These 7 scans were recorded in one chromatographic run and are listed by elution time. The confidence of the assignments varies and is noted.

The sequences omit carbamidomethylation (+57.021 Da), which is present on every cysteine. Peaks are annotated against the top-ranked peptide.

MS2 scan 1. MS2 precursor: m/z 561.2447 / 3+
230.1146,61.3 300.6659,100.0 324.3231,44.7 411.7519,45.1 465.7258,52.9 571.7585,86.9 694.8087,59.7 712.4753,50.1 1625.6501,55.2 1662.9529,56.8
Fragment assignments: b2 = 230.1146 | y5 2+ = 300.6659 | y8 2+ = 465.7258 | y10 2+ = 571.7585
Top hit: TQYM[Oxidation]PDQSDPDRGR
Conf.: fairly high

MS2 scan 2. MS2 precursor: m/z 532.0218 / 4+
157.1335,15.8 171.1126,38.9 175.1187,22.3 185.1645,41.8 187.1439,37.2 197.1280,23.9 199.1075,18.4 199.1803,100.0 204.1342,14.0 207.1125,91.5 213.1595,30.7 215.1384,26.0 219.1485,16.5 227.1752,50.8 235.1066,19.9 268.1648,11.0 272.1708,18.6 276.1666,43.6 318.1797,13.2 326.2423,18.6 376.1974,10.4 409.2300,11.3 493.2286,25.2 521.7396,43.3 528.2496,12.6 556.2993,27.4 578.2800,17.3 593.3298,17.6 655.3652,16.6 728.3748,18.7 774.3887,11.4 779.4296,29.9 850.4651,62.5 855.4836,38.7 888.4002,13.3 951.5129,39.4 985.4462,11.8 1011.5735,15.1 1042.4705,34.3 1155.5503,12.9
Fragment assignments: b2 = 171.1126 | y1 = 175.1187 | b3 = 318.1797 | b7-H2O = 728.3748
Top hit: VAFVPTMGNLHEGHLSLM[Oxidation]R
Conf.: low
Not ruled out: VAFVPTM[Oxidation]GNLHEGHLSLMR - very low
The fragments leave the site open.
Another precursor seems to contribute: LIVIIGPCSIHDTR [z=3] - b2 = 227.1752 | y2 = 276.1666 | b3 = 326.2423 | y4 = 528.2496 | y7 = 888.4002 | y8 = 985.4462 | y9 = 1042.4705 | y10 = 1155.5503

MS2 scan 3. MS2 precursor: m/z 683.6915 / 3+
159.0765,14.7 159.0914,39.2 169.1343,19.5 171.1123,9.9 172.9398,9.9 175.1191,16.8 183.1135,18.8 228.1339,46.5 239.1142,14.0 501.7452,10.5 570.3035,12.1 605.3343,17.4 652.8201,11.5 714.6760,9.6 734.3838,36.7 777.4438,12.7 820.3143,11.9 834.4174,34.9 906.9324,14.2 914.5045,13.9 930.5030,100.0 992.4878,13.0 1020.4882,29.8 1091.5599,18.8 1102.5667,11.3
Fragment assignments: imm. W = 159.0914 | y1 = 175.1191 | int. QV = 228.1339 | b8-H2O 2+ = 501.7452 | b5 = 570.3035 | y5 = 605.3343 | y6 = 734.3838 | b7 = 834.4174 | y8 = 930.5030 | b8 = 1020.4882
Top hit: REQVGYTWVPVEYGPIR
Conf.: fairly high

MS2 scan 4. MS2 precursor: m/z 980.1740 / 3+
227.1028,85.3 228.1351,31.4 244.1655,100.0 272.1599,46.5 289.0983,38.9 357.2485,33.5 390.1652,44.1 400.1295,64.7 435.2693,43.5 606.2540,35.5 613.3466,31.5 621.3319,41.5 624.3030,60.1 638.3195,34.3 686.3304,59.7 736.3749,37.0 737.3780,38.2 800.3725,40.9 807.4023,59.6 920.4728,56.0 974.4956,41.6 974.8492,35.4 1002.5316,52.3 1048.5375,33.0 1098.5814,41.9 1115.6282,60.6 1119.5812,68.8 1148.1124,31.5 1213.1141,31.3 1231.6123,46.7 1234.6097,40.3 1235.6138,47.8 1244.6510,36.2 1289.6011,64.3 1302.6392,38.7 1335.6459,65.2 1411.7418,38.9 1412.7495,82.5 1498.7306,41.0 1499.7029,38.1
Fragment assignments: b2 = 289.0983 | b3-NH3 = 400.1295 | parent-NH3 3+ = 974.4956 | y21 2+ = 1098.5814 | y22 2+ = 1148.1124 | b11 = 1234.6097 | b11 iso1 = 1235.6138
Top hit: QCQVQVSYAIGVARPINVTVYTEGTGK
Conf.: low
Another precursor seems to contribute: YAPEYTDAQLADADFLR [z=2] - y3 = 435.2693 | y5 = 621.3319 | y7 = 807.4023 | y9 = 1048.5375 | y10 = 1119.5812 | y12 = 1335.6459

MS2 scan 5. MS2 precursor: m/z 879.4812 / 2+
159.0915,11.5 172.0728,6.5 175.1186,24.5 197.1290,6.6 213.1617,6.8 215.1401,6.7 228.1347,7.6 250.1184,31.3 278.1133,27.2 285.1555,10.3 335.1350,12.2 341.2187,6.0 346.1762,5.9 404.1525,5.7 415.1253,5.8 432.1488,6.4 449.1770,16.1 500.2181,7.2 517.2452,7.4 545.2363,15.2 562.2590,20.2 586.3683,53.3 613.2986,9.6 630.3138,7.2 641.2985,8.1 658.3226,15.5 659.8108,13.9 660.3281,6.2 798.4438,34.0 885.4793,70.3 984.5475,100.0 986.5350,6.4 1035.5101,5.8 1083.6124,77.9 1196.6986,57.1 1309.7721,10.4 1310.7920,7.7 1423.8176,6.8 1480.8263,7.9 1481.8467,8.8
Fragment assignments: int. GN = 172.0728 | y1 = 175.1186 | int. NL = 228.1347 | a2 = 250.1184 | b2 = 278.1133 | int. GNL = 285.1555 | b3 = 335.1350 | int. NLL = 341.2187 | b4-NH3 = 432.1488 | b4 = 449.1770 | b5-NH3 = 545.2363 | b5 = 562.2590 | y6 = 586.3683 | b6-NH3 = 658.3226 | y8 = 798.4438 | y9 = 885.4793 | y10 = 984.5475 | y11 = 1083.6124 | y12 = 1196.6986 | y13 = 1309.7721 | y14 = 1423.8176 | y15 = 1480.8263
Top hit: NYGNLLVVSPDVGGVVR
Conf.: high

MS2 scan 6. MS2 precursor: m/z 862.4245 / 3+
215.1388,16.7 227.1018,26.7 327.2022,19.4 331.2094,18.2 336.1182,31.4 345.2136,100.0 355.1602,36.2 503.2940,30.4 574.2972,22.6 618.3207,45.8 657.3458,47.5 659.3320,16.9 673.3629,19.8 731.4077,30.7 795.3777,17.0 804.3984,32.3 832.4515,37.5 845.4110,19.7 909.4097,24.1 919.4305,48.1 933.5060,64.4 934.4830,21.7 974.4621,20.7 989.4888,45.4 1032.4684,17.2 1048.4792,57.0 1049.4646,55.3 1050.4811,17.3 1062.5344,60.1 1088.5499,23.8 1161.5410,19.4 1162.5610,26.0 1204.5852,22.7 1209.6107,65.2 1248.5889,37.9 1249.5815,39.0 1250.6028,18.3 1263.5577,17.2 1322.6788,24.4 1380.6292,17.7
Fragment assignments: int. PEQ = 355.1602 | y4 = 503.2940 | y5 = 618.3207 | y6 = 731.4077 | b7 = 795.3777 | y7 = 832.4515 | b8-CH4SO = 845.4110 | b8 = 909.4097 | b16-NH3 2+ = 919.4305 | y8 = 933.5060 | y9 = 1062.5344 | y10 = 1209.6107 | b11 = 1263.5577 | y11 = 1322.6788
Top hit: YKGLGEM[Oxidation]NPEQLFETTLDVTQR
Conf.: fairly high
Another precursor seems to contribute: VGM[Oxidation]NVRWDGATMSLEDMVNEGVR [z=3] - y3 = 331.2094 | y5 = 574.2972 | y6 = 673.3629 | y7 = 804.3984 | y9 = 1048.4792 | y11 = 1248.5889

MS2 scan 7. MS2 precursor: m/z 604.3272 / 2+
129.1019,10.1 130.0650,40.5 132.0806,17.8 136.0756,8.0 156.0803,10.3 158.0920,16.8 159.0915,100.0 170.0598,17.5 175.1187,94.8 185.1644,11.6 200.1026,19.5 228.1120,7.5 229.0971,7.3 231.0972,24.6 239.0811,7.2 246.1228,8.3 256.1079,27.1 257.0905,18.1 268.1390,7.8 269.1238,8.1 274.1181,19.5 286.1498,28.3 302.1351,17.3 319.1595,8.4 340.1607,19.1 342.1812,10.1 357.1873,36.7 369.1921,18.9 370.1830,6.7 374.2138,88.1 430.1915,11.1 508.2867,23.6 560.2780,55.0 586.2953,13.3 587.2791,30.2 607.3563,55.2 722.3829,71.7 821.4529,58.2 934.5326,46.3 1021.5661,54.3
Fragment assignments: y1-NH3 = 158.0920 | imm. W = 159.0915 | y1 = 175.1187 | a2 = 246.1228 | b2-H2O = 256.1079 | b2 = 274.1181 | int. DVS = 302.1351 | b3-H2O = 369.1921 | y4 = 508.2867 | y5 = 607.3563 | y6 = 722.3829 | y7 = 821.4529 | y8 = 934.5326 | y9 = 1021.5661
Top hit: WSLVDVSFVR
Conf.: high

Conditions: Sampled organism(s): Cupriavidus metallidurans CH34. Conditions of this sample: medium: Tris-buffered mineral salt medium with sodium gluconate. The digesting enzyme was trypsin. How were the spectra acquired? On Orbitrap Exploris 480, using HCD.